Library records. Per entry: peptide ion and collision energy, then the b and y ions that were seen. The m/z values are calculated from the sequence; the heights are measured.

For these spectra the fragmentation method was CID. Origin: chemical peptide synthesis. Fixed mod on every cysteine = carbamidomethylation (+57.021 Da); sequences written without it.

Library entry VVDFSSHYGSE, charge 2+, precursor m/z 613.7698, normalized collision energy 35
199.144/0.131 (b2+),
235.092/0.067 (y2+),
292.114/0.027 (y3+),
296.622/0.001 (y5++),
314.171/0.142 (b3+),
383.654/0.012 (y7++),
455.177/0.159 (y4+),
457.188/0.003 (y8++),
461.239/0.074 (b4+),
468.217/0.001 (b8++),
496.727/0.011 (b9++),
514.701/0.039 (y9++),
540.243/0.057 (b10++),
548.271/0.066 (b5+),
564.236/0.038 (y10++),
592.236/0.056 (y5+),
635.304/0.017 (b6+),
679.268/0.165 (y6+),
766.300/0.293 (y7+),
772.362/0.170 (b7+),
913.369/0.211 (y8+),
935.426/0.088 (b8+),
992.447/0.137 (b9+),
1028.396/1.000 (y9+),
1079.479/0.170 (b10+),
1127.464/0.025 (y10+)

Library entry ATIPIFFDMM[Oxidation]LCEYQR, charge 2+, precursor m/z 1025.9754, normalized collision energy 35
303.178/0.005 (y2+),
383.229/0.006 (b4+),
466.241/0.042 (y3+),
496.313/0.007 (b5+),
573.741/0.001 (y8++),
595.283/0.048 (y4+),
631.254/0.002 (y9++),
643.381/0.008 (b6+),
755.314/0.106 (y5+),
778.323/0.021 (y11++),
790.450/0.007 (b7+),
868.398/0.051 (y6+),
883.391/1.000 (y13++),
905.477/0.018 (b8+),
939.933/0.104 (y14++),
990.457/0.013 (y15++),
1015.434/0.033 (y7+),
1036.517/0.001 (b9+),
1146.474/0.050 (y8+),
1183.553/0.010 (b10+),
1261.501/0.096 (y9+),
1296.637/0.009 (b11+),
1408.569/0.099 (y10+),
1456.667/0.013 (b12+),
1555.638/0.070 (y11+),
1585.710/0.012 (b13+),
1668.722/0.006 (y12+),
1748.773/0.006 (b14+),
1765.775/0.036 (y13+),
1876.832/0.006 (b15+)

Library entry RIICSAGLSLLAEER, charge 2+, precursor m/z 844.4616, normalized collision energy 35
270.192/0.033 (b2+),
304.162/0.608 (y2+),
379.703/0.022 (b7++),
383.277/0.086 (b3+),
433.204/0.099 (y3+),
436.245/0.021 (b8++),
494.277/0.006 (y9++),
504.241/0.080 (y4+),
536.303/0.068 (b10++),
543.307/0.040 (b4+),
573.312/0.063 (y11++),
592.845/0.064 (b11++),
617.325/0.215 (y5+),
628.363/0.085 (b12++),
630.339/0.118 (b5+),
653.327/0.034 (y12++),
701.376/0.141 (b6+),
709.869/0.057 (y13++),
730.409/0.189 (y6+),
757.406/0.093 (b14++),
758.398/0.212 (b7+),
766.411/0.085 (y14++),
817.441/0.379 (y7+),
871.482/0.161 (b8+),
930.525/0.085 (y8+),
958.514/0.292 (b9+),
987.547/0.169 (y9+),
1058.584/0.127 (y10+),
1071.598/0.320 (b10+),
1145.616/0.162 (y11+),
1184.682/0.433 (b11+),
1255.719/0.300 (b12+),
1305.647/0.169 (y12+),
1384.762/1.000 (b13+),
1418.731/0.166 (y13+),
1513.804/0.500 (b14+),
1531.815/0.295 (y14+)

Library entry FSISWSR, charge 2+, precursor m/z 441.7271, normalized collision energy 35
175.119/0.032 (y1+),
235.108/0.401 (b2+),
262.151/0.090 (y2+),
268.135/0.006 (y4++),
324.677/0.108 (y5++),
348.192/0.036 (b3+),
368.193/0.014 (y6++),
435.224/0.053 (b4+),
448.230/0.192 (y3+),
535.262/0.891 (y4+),
621.303/0.029 (b5+),
648.346/1.000 (y5+),
708.335/0.008 (b6+),
735.378/0.164 (y6+)

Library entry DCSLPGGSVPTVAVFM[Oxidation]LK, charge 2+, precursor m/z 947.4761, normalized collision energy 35
276.065/0.012 (b2+),
363.097/0.043 (b3+),
407.232/0.013 (y3+),
476.181/0.069 (b4+),
511.291/0.002 (y9++),
554.301/0.087 (y4+),
560.825/0.002 (y10++),
573.234/0.011 (b5+),
604.341/0.002 (y11++),
630.255/0.008 (b6+),
632.852/0.003 (y12++),
653.369/0.053 (y5+),
661.363/0.001 (y13++),
687.277/0.023 (b7+),
709.889/0.538 (y14++),
724.406/0.172 (y6+),
766.431/0.104 (y15++),
774.309/0.047 (b8+),
809.947/0.041 (y16++),
823.475/0.025 (y7+),
873.377/0.210 (b9+),
889.963/0.015 (y17++),
924.522/0.009 (y8+),
970.430/0.002 (b10+),
1021.575/0.685 (y9+),
1071.478/0.013 (b11+),
1120.643/0.112 (y10+),
1170.546/0.082 (b12+),
1207.676/0.056 (y11+),
1241.583/0.031 (b13+),
1264.697/0.036 (y12+),
1321.718/0.043 (y13+),
1340.651/0.048 (b14+),
1418.771/1.000 (y14+),
1487.720/0.018 (b15+),
1531.855/0.005 (y15+),
1618.887/0.005 (y16+),
1634.755/0.005 (b16+),
1747.839/0.009 (b17+)